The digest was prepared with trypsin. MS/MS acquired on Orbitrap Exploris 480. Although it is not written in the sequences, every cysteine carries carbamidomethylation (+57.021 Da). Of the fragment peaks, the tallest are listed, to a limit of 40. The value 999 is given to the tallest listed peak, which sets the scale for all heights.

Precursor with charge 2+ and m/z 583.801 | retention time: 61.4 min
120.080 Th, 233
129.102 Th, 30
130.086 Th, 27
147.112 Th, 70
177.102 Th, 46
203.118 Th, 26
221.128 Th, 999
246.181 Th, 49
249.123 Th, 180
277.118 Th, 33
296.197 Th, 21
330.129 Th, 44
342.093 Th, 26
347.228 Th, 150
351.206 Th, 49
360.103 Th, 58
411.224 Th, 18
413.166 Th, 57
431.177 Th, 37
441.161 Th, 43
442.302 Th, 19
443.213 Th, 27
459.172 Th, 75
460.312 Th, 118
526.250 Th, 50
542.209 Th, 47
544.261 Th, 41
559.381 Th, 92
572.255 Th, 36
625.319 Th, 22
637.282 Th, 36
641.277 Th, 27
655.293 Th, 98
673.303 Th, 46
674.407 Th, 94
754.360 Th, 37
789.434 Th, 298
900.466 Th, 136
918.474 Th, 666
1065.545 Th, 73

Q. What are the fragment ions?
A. a2 (221.128), y8 (918.474), y7 (789.434), imm(F) (120.080), b2 (249.123), y3 (347.228), y8-H2O (900.466), y4 (460.312), y6 (674.407), y5 (559.381), internal-EDDV (459.172), y9 (1065.545), y1 (147.112), internal-EDD (360.103), y2 (246.181), internal-DDV (330.129), internal-FE (277.118), y1-H2O (129.102), y1-NH3 (130.086), internal-DDVL (443.213), internal-EDD-H2O (342.093), y4-H2O (442.302)

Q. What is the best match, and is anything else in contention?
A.
1. TFEDDVLTVK (99%)

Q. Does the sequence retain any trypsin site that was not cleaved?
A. There are none.

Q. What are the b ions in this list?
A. b2.

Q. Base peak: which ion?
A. m/z 221.128 = a2; the first 2 residues (TF), charge 1+, minus CO.